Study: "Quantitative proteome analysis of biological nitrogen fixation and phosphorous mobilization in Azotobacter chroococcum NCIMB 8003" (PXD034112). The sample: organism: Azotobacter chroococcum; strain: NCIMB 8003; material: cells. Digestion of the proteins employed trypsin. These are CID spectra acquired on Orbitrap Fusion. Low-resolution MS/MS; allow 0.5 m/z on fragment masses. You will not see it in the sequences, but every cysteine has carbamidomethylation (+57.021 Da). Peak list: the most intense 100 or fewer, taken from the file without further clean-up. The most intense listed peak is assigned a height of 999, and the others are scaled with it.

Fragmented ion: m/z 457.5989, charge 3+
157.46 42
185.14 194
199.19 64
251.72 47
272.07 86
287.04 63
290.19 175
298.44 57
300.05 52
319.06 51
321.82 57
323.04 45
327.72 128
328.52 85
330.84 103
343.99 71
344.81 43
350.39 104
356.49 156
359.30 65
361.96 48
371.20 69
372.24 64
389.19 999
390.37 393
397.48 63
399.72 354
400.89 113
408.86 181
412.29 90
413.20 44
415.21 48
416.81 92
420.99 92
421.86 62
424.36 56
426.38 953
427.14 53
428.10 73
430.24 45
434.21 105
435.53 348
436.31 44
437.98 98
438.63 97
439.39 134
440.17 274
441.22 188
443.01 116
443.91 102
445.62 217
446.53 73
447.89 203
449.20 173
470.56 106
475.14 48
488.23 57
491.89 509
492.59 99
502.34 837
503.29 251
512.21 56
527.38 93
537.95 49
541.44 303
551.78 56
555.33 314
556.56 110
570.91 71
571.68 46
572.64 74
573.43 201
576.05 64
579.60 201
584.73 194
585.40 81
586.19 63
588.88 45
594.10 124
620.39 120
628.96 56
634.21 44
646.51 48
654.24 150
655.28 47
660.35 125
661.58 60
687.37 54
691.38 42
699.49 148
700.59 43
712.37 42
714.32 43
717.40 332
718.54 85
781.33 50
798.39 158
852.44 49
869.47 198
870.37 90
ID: LADGVVVGSALVDR, 0.99
PTMs: none
Bond coverage: 8 of 13
Precursor neutral mass: 1369.775 Da
Residues whose order the peaks leave open: L1-A2, D3-V6, D13-R14
Fragment assignments:
- b2, 185.14
- y2, 290.19
- b7++, 327.72
- y6++, 330.84
- b8++, 356.49
- y7++, 359.30
- y3-H2O, 371.20
- y3, 389.19
- b9++, 399.72
- y8++, 408.86
- b10-H2O++, 426.38
- b10++, 435.53
- b11++, 491.89
- y4, 502.34
- y4 isotope, 503.29
- a6 or y11-H2O++, 527.38
- b12++, 541.44
- b6, 555.33
- y5, 573.43
- y12++, 594.10
- y6, 660.35
- y7, 717.40
- y7 isotope, 718.54
- b9, 798.39
- b10, 869.47
- b10 isotope, 870.37